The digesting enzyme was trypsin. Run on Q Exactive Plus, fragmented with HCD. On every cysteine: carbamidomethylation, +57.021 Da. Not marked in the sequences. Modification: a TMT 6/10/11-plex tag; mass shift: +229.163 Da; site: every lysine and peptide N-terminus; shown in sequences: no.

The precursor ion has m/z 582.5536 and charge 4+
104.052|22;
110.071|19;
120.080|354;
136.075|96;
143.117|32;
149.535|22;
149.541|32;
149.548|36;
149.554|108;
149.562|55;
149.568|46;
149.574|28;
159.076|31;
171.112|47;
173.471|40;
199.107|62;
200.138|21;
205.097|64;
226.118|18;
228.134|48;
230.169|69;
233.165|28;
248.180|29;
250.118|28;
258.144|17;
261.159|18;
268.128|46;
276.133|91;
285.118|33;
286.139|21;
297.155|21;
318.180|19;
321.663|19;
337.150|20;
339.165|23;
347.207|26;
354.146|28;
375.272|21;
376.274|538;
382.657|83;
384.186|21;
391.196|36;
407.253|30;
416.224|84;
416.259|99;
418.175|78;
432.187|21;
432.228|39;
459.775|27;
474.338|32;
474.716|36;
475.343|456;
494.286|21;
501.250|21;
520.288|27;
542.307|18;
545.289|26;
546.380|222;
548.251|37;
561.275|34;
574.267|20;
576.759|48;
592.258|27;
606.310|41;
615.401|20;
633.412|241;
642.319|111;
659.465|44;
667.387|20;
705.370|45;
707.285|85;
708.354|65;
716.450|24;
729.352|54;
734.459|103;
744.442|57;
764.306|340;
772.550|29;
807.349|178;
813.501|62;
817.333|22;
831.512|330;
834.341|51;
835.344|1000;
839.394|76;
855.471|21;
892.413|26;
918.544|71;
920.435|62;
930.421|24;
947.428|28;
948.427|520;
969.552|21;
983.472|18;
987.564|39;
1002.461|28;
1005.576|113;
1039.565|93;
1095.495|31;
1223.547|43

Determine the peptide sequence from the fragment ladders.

From precursor m/z 582.5536 and charge 4+, the neutral mass comes to 2326.185 Da.

y series, reading in from the C-terminus, initial value water plus a proton (19.018):
y1 376.274: +357.256 = K(+229.16)
y2 475.343: +99.069 = V
y3 546.380: +71.037 = A
y4 633.412: +87.032 = S
y5 734.459: +101.047 = T
y6 831.512: +97.053 = P
y7 918.544: +87.032 = S
y8 1005.576: +87.032 = S
Step from the last y ion to MH+: 1321.62 = residues left unassigned

b ladder (N-terminus first), start = proton (1.007):
b2 432.228: +431.221 = a gap (could be A + M, or D + S, after taking off the terminal +229.16, in either order)
b3 592.258: +160.030 = C(+57.02)
b4 707.285: +115.027 = D
b5 764.306: +57.021 = G
b6 835.344: +71.038 = A
b7 948.427: +113.083 = L/I
b8 1095.495: +147.068 = F
b(n) 1223.547: +128.052 = a gap (could be Q, or A + G, in either order)

Across the two ladders, b 1223.547 to the complement of y 1005.576: 99.08 = V

Result: [gap 431.221]CDGALF[gap 128.052]VSSPTSAVK, incomplete where a mass is shown. L is written for L/I.

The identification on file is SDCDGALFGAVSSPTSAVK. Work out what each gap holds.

431.221 = (tmt)-SD (calculated 431.222)
128.052 = GA (calculated 128.059)
Whole peptide: calculated 2326.188 Da, measured 2326.185.

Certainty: very strong
Peak annotations: 835.344: b6, 376.274: y1, 948.427: b7, 475.343: y2, 120.080: imm F, 764.306: b5, 831.512: y6, 633.412: y4, 546.380: y3, 807.349: a6, 1005.576: y8, 734.459: y5, 416.259: y6++, 276.133: internal-FGA, 707.285: b4, 918.544: y7, 230.169: whole tag, 205.097: internal-FG, 199.107: internal-PT, 920.435: a7, 813.501: y6-H2O, 228.134: internal-GAV, 171.112: internal-AV, 268.128: internal-SPT-H2O, 1223.547: b10, 432.228: b2, 987.564: y8-H2O, 143.117: internal-AV-CO, 1095.495: b8, 159.076: internal-SA, 407.253: y6-H2O++, 233.165: internal-LF-CO, 459.775: y7++, 592.258: b3, 716.450: y5-H2O, 930.421: b7-H2O, 817.333: b6-H2O, 494.286: y8-H2O++, 286.139: internal-SPT, 615.401: y4-H2O, 318.180: internal-LFG, 261.159: internal-LF, 258.144: internal-AVS